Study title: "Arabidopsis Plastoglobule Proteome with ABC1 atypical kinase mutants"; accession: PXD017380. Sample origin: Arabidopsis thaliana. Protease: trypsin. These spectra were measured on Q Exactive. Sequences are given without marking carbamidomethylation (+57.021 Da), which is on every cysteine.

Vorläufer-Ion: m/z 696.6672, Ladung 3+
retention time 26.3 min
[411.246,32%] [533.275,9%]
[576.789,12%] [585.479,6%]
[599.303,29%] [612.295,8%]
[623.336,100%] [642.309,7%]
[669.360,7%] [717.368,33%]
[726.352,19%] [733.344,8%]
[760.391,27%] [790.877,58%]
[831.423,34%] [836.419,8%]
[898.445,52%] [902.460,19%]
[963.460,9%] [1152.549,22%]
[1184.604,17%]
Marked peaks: 623.336 y5 | 790.877 y14^2+ | 898.445 y16^2+ | 831.423 y7 | 411.246 y3 | 760.391 y6 | 1152.549 y10 | 902.460 y8 | 726.352 y13^2+ | 576.789 y10^2+ | 533.275 y9^2+ | 733.344 b13^2+ | 612.295 y11^2+ | 642.309 y17^3+
Sequence: YESKEDLASYAAHPDHVR
Probability: 0.99
PTMs: none | Explained intensity: 79% | Bonds covered: 12 of 17 | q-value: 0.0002 | Measured neutral mass: 2086.980 Da